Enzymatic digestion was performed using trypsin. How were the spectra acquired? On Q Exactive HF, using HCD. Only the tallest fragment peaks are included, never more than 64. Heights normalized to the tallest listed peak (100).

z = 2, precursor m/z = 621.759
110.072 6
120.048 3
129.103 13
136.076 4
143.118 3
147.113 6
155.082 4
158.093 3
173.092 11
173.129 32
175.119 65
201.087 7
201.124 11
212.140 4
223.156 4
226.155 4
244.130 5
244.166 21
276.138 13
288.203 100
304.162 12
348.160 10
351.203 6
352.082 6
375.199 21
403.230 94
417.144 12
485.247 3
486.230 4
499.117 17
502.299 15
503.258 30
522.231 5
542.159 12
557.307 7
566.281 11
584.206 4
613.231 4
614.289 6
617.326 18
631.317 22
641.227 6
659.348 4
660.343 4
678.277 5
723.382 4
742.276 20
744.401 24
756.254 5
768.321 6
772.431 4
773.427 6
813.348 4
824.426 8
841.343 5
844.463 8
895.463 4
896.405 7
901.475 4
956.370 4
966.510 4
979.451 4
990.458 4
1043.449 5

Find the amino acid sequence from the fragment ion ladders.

With a charge of 2+, the precursor at m/z 621.759 amounts to 1241.503 Da as a neutral molecule.

y series (read from the C-terminus; start 19.018, water plus a proton):
y1 175.119: +156.101 = R
y2 304.162: +129.043 = E
y3 375.199: +71.037 = A
y4 503.258: +128.059 = Q
y5 631.317: +128.059 = Q
y6 744.401: +113.084 = L/I
Interval from the last y ion to the full peptide (MH+): 498.11 = an unassigned stretch

b series, read from the N-terminus, starting from a proton (1.007):
b2 201.087: +200.080 = maybe A + E; order not shown
b3 352.082: +150.995 = C(+47.98)
b4 499.117: +147.035 = M(+15.99)

What the steps support is [200.080]C(+47.98)M(+15.99)LQQAER; they leave the rest open. Leu and Ile weigh the same, so both are written L.

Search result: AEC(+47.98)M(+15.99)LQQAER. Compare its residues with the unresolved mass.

Gap 200.080 -> AE (200.080)
Peptide mass: 1241.502 Da (calculated).

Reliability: strong, 90%
Fragment annotation:
mz,ion
175.119,y1
503.258,y4
744.401,y6
631.317,y5
375.199,y3
499.117,b4
304.162,y2
173.092,a2
201.087,b2
614.289,y5-NH3
352.082,b3
486.230,y4-NH3
158.093,y1-NH3
485.247,y4-H2O